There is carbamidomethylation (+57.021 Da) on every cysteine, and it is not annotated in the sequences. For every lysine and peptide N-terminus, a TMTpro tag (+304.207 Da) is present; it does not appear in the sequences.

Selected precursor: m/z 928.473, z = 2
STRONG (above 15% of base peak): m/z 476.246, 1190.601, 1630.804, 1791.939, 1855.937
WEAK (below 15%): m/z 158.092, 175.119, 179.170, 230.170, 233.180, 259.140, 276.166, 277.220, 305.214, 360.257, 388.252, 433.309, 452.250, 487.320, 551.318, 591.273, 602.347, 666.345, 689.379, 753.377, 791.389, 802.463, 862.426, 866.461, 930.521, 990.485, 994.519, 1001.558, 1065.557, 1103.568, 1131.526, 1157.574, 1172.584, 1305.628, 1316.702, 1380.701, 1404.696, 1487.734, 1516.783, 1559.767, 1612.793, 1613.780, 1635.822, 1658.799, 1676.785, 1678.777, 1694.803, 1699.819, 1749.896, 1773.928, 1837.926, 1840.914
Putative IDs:
1. M[+15.9949]VDSLQASLDAETR (confidence 99%)
Elemental formula: C70[13C]7H131N19[15N]2O29S | Theoretical neutral mass: 1854.9318 Da | Matched intensity: 42% | Cleavages seen: 11 of 13 | Protein match: Myosin-6 (LOC103065347, A0A9F5JBQ6) | Protein's organism: Python bivittatus | Precursor neutral mass: 1854.931 Da | Order not fixed by the main ion series: S8-L9, A11-E12
Fragment matches: 158.09: y1-NH3+; 175.12: y1+; 259.14: y2-NH3+; 276.17: y2+; 305.21: tag ion; 452.25: b1+; 476.25: y4+; 487.32: b2-CH4SO+; 551.32: b2+; 591.27: y5+; 602.35: b3-CH4SO+; 666.35: b3+; 689.38: b4-CH4SO+; 753.38: b4+; 791.39: y7+; 802.46: b5-CH4SO+; 862.43: y8+; 866.46: b5+; 930.52: b6-CH4SO+; 990.49: y9+; 994.52: b6+; 1001.56: b7-CH4SO+; 1065.56: b7+; 1103.57: y10+; 1172.58: y11-H2O+; 1190.60: y11+; 1305.63: y12+; 1316.70: b10-CH4SO+; 1380.70: b10+; 1404.70: y13+; 1516.78: b12-CH4SO+; 1855.94: precursor+

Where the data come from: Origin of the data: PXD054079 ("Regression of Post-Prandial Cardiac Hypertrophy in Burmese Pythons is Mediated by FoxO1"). Sample from Python bivittatus. Sample conditions: material: heart ventricle tissue; mixed: pooled feeding timepoints (TMT multiplex). The peptides come from proteins digested with trypsin. Instrument used: Q Exactive HF-X. The software merged each recognised isotope cluster into one peak at charge 1.